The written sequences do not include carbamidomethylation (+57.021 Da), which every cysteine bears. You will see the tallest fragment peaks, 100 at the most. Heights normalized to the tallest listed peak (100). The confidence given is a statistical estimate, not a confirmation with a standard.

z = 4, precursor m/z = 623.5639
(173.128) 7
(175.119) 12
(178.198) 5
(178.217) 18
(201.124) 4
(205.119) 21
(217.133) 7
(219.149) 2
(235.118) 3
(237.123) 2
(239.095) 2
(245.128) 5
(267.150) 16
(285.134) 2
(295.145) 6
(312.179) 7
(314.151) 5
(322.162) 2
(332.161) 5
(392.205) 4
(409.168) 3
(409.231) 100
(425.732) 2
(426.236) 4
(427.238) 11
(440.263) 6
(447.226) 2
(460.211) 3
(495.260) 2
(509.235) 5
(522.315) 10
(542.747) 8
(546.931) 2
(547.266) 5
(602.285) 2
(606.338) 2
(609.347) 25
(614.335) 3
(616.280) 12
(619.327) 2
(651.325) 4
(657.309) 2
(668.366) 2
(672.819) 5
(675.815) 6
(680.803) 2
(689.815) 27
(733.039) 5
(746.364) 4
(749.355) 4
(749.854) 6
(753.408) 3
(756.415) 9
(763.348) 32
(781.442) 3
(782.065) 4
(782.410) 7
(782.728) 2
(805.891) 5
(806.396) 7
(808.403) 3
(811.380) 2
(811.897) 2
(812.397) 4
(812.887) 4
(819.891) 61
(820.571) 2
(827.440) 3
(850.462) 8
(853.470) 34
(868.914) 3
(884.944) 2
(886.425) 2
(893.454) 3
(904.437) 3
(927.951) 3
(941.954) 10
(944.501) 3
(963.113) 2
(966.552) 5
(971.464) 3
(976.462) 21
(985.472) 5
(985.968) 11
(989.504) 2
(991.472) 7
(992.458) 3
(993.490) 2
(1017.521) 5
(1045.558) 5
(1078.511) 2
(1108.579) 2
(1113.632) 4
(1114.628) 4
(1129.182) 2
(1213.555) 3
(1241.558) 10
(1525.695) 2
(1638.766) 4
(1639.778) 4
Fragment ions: 175.119 = y1; 312.179 = y2; 409.231 = y3; 205.119 = y3²⁺; 522.315 = y4; 609.347 = y5; 756.415 = y6; 853.470 = y7; 427.238 = y7²⁺; 966.552 = y8; 1113.632 = y9; 808.403 = y13²⁺; 733.039 = y18³⁺; 782.065 = y19³⁺; 295.145 = b2; 651.325 = b5; 991.472 = b8; 1078.511 = b9; 1241.558 = b10; 689.815 = b11²⁺; 460.211 = b11³⁺; 1525.695 = b12; 763.348 = b12²⁺; 509.235 = b12³⁺; 1638.766 = b13; 819.891 = b13²⁺; 546.931 = b13³⁺; 941.954 = b15²⁺; 985.472 = b16²⁺; 657.309 = b16³⁺; 392.205 = y3-NH3; 680.803 = b11-H2O²⁺; 811.380 = b13-NH3²⁺; 976.462 = b16-H2O²⁺; 267.150 = a2; 173.128 = internal SL-CO; 201.124 = internal SL; 217.133 = internal PF-CO; 235.118 = internal PH; 245.128 = internal PF; 285.134 = internal HF; 314.151 = internal PFS-H2O; 332.161 = internal PFS; 547.266 = b13³⁺ 13C; 985.968 = b16²⁺ 13C; 1114.628 = y9 13C; 1639.778 = b13 13C
Peptide: FFAREPQDSYHFLPFSLPHR (confidence 0.99)
PTMs: none; Precursor mass error: +1.3 ppm; Bonds covered: 16 of 19; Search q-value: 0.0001; Protein match: Clusterin (CLU, A0A5F7ZJ02); Neutral mass: 2490.226 Da; Residues whose order the peaks leave open: A3-E5, P6-Q7

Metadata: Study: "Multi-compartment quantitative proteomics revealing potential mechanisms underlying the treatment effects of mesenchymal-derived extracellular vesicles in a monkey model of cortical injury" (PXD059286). Derived from Macaca mulatta. Recorded for this sample: material: depleted plasma; health: cortical injury of primary motor cortex; time: 14 days after injury (before second infusion). Digestion protease: trypsin. These are HCD spectra acquired on Orbitrap Fusion Lumos.